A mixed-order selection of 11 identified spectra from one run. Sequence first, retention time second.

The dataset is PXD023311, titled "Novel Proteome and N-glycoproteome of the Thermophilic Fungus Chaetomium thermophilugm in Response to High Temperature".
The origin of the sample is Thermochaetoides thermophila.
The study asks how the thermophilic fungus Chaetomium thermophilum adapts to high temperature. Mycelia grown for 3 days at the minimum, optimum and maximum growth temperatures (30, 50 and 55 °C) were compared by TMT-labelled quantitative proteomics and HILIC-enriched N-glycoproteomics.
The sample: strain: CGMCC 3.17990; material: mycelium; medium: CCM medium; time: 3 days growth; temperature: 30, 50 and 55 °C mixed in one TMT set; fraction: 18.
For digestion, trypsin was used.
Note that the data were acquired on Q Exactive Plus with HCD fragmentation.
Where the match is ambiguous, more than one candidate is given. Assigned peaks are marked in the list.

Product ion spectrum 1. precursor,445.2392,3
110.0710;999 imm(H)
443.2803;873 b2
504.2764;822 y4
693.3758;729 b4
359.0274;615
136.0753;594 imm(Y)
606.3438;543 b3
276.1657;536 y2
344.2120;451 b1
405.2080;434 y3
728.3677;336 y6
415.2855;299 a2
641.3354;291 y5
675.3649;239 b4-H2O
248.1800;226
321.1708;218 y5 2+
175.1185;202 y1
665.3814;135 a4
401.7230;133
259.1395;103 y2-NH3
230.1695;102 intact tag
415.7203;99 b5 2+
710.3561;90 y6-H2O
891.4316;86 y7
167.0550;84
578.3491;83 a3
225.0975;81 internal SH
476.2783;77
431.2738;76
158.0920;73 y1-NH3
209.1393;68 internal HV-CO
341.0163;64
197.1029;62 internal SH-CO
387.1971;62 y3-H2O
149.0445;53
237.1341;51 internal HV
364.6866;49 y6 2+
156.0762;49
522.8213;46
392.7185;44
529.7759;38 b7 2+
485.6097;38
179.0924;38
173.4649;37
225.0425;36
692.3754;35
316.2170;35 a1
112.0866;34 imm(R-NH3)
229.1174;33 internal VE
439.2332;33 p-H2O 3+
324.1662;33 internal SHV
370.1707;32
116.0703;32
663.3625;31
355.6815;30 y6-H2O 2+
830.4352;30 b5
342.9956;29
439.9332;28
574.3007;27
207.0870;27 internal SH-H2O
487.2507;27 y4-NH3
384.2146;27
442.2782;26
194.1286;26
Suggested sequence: [TMT6plex]-NVYSHVETR
How sure: firm
RT: 8.9 min

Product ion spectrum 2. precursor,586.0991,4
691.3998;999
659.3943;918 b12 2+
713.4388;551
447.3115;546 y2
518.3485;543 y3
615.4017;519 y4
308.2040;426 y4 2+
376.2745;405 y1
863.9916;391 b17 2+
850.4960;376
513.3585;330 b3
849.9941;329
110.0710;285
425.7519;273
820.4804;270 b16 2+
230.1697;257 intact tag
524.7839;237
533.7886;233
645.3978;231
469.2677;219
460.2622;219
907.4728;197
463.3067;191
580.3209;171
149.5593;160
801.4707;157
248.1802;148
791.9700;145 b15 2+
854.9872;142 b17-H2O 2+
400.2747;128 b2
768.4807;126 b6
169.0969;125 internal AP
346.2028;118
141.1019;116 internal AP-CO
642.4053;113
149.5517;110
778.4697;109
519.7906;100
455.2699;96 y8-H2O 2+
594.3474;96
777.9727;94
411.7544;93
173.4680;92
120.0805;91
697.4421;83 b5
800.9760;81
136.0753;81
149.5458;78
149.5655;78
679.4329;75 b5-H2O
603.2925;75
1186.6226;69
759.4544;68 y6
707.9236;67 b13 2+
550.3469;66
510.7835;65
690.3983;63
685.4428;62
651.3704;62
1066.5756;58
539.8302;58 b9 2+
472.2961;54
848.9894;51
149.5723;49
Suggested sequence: [TMT6plex]-GILPSAPGRPAAPPAGSPAAK[TMT6plex]
How sure: firm
RT: 17.3 min

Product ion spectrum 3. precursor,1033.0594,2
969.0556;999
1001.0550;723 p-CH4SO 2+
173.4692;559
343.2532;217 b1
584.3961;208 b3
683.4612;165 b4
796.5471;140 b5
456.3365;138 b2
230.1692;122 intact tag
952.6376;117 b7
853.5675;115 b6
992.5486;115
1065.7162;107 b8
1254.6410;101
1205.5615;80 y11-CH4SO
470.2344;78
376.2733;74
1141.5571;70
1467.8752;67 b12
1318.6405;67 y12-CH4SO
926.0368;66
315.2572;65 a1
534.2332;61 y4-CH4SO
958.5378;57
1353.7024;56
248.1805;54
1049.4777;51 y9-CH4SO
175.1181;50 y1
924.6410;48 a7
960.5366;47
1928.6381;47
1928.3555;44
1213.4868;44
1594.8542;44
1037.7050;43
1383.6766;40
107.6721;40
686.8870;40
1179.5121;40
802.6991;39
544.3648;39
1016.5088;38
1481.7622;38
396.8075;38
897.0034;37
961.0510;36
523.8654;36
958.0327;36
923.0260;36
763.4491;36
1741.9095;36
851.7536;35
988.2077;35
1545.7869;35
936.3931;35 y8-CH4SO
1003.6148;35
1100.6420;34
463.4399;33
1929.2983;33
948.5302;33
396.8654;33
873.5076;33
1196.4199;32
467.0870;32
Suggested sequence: [TMT6plex]-LIQVLGVLMGVDM[Oxidation]EM[Oxidation]R
How sure: good
Also possible: [TMT6plex]-LIQVLGVLM[Oxidation]GVDM[Oxidation]EMR (speculative); [TMT6plex]-LIQVLGVLM[Oxidation]GVDMEM[Oxidation]R (speculative)
The peaks do not settle the modification site.
RT: 38.0 min

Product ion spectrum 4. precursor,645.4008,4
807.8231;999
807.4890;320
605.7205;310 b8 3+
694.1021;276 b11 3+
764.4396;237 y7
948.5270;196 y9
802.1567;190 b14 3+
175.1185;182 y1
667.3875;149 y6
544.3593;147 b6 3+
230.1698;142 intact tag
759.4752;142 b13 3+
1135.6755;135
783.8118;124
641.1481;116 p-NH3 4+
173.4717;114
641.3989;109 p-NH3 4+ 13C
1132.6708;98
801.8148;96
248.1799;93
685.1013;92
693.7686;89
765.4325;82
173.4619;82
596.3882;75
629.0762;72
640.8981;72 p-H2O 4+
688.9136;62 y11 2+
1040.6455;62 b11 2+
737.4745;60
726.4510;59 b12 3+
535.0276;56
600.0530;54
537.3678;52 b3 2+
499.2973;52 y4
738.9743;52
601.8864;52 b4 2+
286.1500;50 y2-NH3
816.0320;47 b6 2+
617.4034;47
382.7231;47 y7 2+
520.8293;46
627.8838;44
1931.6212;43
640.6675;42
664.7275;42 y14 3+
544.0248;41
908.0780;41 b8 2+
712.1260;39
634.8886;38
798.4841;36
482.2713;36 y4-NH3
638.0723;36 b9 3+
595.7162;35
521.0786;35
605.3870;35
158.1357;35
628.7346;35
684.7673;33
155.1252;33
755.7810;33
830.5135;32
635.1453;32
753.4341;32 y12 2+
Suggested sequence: [TMT6plex]-K[TMT6plex]K[TMT6plex]EEAK[TMT6plex]PSPPAPVQR
How sure: firm
RT: 9.6 min

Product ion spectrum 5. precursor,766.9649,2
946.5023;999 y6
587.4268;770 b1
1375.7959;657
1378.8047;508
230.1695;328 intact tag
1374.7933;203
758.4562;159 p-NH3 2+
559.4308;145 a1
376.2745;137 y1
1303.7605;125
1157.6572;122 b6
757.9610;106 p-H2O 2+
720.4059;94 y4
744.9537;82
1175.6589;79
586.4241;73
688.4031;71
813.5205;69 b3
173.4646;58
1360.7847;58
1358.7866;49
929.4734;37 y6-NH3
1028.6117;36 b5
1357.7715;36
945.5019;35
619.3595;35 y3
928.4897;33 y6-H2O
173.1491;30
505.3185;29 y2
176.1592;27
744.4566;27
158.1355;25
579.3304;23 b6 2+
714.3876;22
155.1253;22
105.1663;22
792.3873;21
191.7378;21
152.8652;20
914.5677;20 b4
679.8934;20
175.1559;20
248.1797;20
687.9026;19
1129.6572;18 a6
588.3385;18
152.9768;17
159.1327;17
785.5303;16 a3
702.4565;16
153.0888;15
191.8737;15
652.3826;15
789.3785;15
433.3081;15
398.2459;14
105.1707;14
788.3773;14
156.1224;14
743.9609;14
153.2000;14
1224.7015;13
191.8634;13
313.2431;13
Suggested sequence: [TMT6plex]-K[TMT6plex]PETNEK[TMT6plex]
How sure: firm
RT: 8.7 min

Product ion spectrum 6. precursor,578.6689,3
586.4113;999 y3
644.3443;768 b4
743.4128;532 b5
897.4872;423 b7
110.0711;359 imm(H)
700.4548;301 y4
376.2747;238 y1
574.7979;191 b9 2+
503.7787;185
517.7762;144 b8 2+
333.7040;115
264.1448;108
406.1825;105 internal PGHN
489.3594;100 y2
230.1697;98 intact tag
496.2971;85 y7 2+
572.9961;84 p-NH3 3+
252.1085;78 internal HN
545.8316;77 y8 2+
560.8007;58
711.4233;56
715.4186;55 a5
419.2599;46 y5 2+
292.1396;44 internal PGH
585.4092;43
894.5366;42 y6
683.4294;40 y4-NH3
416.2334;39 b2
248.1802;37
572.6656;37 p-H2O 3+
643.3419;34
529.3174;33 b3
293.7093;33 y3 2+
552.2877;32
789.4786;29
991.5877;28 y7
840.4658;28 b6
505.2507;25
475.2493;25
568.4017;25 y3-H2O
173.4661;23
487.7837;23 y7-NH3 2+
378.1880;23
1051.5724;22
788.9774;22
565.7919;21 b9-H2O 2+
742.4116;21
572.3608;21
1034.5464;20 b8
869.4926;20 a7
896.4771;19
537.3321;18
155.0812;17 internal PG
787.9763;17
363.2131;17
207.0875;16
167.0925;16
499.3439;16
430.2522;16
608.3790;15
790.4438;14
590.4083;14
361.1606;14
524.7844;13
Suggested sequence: [TMT6plex]-GELDVPGHNPLK[TMT6plex]
How sure: firm
RT: 17.7 min

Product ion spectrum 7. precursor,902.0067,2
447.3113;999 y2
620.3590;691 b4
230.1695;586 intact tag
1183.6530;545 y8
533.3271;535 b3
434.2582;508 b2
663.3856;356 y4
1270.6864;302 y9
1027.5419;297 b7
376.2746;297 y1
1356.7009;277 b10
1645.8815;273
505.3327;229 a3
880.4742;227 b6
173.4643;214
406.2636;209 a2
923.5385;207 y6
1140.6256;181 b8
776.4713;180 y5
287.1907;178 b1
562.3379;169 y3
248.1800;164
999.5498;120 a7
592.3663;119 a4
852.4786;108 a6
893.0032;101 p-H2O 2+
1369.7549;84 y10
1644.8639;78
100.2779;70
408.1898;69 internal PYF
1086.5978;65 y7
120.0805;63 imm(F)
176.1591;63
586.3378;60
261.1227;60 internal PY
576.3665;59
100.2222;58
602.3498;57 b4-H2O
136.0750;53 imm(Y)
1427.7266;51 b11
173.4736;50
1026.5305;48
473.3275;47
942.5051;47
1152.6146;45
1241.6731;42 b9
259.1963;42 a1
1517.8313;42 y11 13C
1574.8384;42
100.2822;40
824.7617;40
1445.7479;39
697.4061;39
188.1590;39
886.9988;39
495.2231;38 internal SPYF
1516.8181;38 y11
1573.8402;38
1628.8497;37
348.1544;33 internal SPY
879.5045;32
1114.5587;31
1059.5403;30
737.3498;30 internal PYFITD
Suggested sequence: [TMT6plex]-GFVSPYFITDAK[TMT6plex]
How sure: firm
RT: 30.7 min

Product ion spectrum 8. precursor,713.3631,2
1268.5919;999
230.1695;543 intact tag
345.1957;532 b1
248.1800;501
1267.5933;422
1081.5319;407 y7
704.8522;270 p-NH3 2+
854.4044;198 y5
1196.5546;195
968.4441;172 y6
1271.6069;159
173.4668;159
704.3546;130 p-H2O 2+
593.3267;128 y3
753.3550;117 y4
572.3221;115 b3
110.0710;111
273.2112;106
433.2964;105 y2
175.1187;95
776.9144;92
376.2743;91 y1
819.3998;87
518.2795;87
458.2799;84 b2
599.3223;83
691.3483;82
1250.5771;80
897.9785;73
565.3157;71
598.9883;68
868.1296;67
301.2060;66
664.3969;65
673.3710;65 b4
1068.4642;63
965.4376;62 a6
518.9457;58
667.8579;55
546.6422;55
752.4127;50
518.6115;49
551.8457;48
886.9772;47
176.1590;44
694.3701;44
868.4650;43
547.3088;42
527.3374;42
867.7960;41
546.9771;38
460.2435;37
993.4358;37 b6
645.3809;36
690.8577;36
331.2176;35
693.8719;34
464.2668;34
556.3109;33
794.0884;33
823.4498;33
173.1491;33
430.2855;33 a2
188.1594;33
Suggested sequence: [TMT6plex]-DLNTC[Carbamidomethyl]C[Carbamidomethyl]GK[TMT6plex]
How sure: firm
RT: 12.8 min

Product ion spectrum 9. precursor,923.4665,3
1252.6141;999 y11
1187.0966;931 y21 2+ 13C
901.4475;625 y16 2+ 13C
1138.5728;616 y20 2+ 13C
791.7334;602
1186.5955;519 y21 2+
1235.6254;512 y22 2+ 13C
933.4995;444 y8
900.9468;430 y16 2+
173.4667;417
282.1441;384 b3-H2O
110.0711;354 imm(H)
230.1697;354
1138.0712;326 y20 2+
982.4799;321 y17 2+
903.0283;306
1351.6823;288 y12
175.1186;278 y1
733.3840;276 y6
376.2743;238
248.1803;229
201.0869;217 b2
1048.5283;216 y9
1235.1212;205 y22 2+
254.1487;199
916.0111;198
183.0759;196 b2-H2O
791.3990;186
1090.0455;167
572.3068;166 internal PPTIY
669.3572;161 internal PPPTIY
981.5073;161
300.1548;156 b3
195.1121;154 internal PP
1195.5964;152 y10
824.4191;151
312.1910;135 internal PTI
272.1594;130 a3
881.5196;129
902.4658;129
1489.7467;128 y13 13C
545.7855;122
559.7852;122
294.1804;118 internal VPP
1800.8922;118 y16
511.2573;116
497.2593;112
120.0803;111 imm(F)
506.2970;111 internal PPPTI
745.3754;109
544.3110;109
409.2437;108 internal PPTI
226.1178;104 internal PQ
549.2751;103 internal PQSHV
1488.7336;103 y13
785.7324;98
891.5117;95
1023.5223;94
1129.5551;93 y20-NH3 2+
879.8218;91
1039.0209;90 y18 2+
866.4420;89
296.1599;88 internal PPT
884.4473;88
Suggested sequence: [Acetyl]-ASVPPPTIYPQSHVGFDSITSQIER
How sure: firm
RT: 27.9 min

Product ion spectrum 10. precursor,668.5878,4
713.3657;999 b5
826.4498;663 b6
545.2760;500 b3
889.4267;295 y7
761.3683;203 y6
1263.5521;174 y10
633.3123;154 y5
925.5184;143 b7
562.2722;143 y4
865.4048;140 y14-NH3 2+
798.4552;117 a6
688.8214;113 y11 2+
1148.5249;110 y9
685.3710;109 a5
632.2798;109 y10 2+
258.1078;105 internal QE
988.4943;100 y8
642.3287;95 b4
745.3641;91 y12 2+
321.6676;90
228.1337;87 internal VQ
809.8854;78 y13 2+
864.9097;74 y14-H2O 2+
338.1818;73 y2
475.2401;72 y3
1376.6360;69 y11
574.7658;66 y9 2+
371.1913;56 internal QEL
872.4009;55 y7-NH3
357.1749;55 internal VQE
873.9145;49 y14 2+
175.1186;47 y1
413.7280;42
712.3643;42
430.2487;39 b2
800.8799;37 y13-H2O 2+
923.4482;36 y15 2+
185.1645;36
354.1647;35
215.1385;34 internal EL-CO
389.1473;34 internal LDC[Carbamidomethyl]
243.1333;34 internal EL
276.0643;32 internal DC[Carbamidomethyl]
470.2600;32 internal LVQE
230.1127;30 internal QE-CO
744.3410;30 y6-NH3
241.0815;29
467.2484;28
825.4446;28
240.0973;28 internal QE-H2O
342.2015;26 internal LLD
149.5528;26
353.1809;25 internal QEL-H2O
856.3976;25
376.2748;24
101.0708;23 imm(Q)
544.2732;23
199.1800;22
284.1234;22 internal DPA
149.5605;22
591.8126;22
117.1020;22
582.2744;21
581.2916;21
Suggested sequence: [TMT6plex]-AEDPALVQELLDC[Carbamidomethyl]VQQASHYR
How sure: firm
RT: 34.4 min

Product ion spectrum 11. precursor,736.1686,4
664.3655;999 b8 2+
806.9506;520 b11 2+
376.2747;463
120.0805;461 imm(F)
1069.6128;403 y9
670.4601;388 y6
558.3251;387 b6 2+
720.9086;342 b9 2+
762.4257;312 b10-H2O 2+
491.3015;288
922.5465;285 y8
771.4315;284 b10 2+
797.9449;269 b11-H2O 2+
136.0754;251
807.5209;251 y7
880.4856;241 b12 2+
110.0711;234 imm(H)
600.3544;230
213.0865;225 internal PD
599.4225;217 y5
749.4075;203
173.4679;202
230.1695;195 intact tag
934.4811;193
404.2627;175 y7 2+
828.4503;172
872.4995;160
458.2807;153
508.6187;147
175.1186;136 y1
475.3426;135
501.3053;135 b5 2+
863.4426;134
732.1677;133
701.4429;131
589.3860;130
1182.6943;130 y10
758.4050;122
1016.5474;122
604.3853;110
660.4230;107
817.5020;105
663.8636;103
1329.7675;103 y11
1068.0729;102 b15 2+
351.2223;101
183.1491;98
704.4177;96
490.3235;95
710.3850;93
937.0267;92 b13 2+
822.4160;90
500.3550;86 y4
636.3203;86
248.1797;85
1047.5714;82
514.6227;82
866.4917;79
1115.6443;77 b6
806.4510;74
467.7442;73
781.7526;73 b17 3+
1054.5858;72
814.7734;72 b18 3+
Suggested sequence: [TMT6plex]-K[TMT6plex]SPTENPDITAFLFDHAVLLVR
How sure: firm
RT: 33.6 min